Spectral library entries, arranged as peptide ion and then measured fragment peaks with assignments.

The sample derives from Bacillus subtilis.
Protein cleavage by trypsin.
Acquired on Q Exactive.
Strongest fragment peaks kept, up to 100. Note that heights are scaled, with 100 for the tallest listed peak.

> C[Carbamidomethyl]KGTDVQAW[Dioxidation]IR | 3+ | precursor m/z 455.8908
101.071 39 Q immonium
102.055 4
113.071 5
115.086 4
120.081 23
129.066 4
129.102 58
130.086 11
134.993 10
136.075 34
136.989 9
146.059 9
147.113 13
152.966 3
155.082 4
157.957 3
158.093 5 y1-NH3
160.042 5
171.113 3
173.070 8
175.119 39 y1
178.052 12
187.108 4
187.144 11
194.085 14
197.129 5
199.107 3
200.102 4
201.064 4
201.124 10
210.027 30
212.021 17
215.139 3
219.077 3
223.987 11
225.982 22
229.117 4
241.995 51
243.992 76
271.121 4 b2-H2O
271.176 11 y2-NH3
272.042 3
272.102 4 b2-NH3
281.617 11 b5++
288.203 59 y2
289.050 3
289.134 14 b2
294.146 4
299.138 3
308.151 5
308.644 10
315.165 3
317.155 19
318.153 4
331.150 10 b6++
343.169 3
343.211 13
344.184 14
365.183 3
372.227 4
373.169 8 int GTDV
383.136 4
384.120 4
393.160 4
395.179 3 b7++
414.873 4
421.853 3
423.725 3
429.188 3 b4-H2O
436.223 9
443.255 4
444.266 3
446.272 13
447.203 5 b4
488.260 20 y3-H2O
499.335 24
501.255 3
506.274 35 y3
508.258 13
513.295 4
513.792 8
516.219 4
544.210 10 b5-H2O
559.286 22
560.297 4
562.228 100 b5
577.308 89 y4
583.246 9
621.346 4
643.286 5 b6-H2O
661.302 30 b6
670.327 12
678.316 8
687.354 9
688.348 37 y5-NH3
689.339 16
705.360 39 y5
706.380 15
743.324 3
768.414 4
Confidence: 90%

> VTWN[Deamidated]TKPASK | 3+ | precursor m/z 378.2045
102.055 5
110.072 7
111.091 1
115.022 2
119.049 2
120.081 23
128.107 19
129.066 11
129.102 100 y1-H2O
130.065 15
130.086 14 y1-NH3
132.080 16
134.993 8
136.075 38
138.091 2
143.119 1
147.044 2
147.113 17 y1
155.117 2
157.096 7
158.059 9
159.078 2
159.091 29 W immonium
160.041 3
166.983 5
169.097 2
170.060 5
173.128 27 a2
175.118 12
178.054 1
185.163 1
187.071 1
187.085 9
187.107 1
189.087 1
192.014 7
194.028 2
201.123 15 b2
202.123 2
204.133 1
210.026 26
212.138 2
216.133 3 y2-H2O
225.098 2
230.150 6
234.145 10 y2
256.130 2 int PAS
259.130 1
260.138 38
270.124 2
283.917 2
285.086 7
288.135 17
289.134 4
302.114 4
305.181 2 y3
316.191 5 y6++
318.152 5
322.184 6
349.682 2
360.002 4
360.074 1
373.703 5 y7++
384.226 7 y4-H2O
399.680 2
402.231 52 y4
403.159 6 int TWN[Deamidated]
405.217 1
442.715 2
444.230 2
444.737 2
458.229 12 y8-NH3++
466.741 14 y8++
467.250 9
469.227 5
486.229 6
486.738 4
498.234 2
508.268 2 y9-H2O++
516.252 2
517.269 16 y9++
530.331 4 y5
534.269 21
535.265 7
545.283 4
580.251 2
585.336 1
598.267 20
600.285 2
609.286 2
613.372 2 y6-H2O
618.315 2
631.383 17 y6
632.376 2
726.283 2
728.385 6 y7-H2O
746.410 45 y7
747.401 14
758.389 5
1117.950 1
Confidence: 99%